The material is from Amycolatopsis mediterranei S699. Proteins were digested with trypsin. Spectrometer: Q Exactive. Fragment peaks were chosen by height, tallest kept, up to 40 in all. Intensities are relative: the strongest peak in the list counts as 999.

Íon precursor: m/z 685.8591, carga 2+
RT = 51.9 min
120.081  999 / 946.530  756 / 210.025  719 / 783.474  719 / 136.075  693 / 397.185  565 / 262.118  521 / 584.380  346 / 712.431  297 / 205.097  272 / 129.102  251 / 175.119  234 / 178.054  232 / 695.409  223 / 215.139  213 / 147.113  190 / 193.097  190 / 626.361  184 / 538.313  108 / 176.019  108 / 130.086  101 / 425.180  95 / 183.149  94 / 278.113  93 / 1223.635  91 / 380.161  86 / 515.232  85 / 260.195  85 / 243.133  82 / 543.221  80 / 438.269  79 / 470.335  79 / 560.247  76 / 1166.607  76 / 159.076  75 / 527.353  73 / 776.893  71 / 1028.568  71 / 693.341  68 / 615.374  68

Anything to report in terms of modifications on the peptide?
No, there is none to report.

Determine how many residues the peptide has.
Its length is 13 residues.

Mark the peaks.
ion	m/z
immonium F	120.08
y1-H2O	129.10
y1-NH3	130.09
immonium Y	136.08
y1	147.11
b2	205.10
y2	260.20
b3	262.12
internal GGY	278.11
a4	397.19
b4	425.18
y4	470.34
y5	527.35
y6	584.38
y7-NH3	695.41
y7	712.43
y8	783.47
y9	946.53
y11	1166.61
y12	1223.64

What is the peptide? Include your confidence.
FGGYYAQGGPLLK (confidence 99%)

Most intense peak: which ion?
The signal at m/z 120.081 corresponds to immonium F, namely the immonium ion of phenylalanine.